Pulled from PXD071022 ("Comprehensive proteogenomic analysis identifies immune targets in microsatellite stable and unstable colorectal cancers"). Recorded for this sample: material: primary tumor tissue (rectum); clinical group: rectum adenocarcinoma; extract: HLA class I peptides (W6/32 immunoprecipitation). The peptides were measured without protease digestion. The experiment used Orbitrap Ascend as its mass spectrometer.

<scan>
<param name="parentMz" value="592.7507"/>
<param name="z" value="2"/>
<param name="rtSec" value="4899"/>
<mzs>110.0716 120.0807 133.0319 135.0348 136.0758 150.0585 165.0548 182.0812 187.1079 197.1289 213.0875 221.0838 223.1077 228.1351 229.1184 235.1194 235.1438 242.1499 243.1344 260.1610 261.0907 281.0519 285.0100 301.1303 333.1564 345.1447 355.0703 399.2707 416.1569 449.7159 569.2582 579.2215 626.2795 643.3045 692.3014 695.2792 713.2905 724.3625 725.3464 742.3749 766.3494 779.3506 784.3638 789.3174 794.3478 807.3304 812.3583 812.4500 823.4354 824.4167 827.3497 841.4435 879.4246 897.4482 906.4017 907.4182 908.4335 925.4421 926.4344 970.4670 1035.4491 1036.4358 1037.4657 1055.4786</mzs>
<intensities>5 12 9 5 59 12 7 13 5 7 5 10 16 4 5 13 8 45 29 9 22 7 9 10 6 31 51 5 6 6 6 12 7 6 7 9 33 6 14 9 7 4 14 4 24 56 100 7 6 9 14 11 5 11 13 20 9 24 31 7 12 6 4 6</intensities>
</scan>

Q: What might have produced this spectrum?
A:
1) HYDYIDVEM | 0.99

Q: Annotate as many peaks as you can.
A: 110.0716 -> immonium H, 136.0758 -> immonium Y, 150.0585 -> y1, 261.0907 -> y2-H2O, 301.1303 -> b2, 416.1569 -> b3, 579.2215 -> b4, 692.3014 -> b5, 789.3174 -> b6-H2O, 807.3304 -> b6, 906.4017 -> b7, 1035.4491 -> b8

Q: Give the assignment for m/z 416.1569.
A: The signal at m/z 416.1569 corresponds to b3, namely the first 3 residues (HYD), charge 1+.

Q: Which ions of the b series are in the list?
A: b2, b3, b4, b5, b6, b7 and b8.

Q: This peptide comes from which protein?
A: Actin filament-associated protein 1 (AFAP1, Q8N556), residues 450 to 458.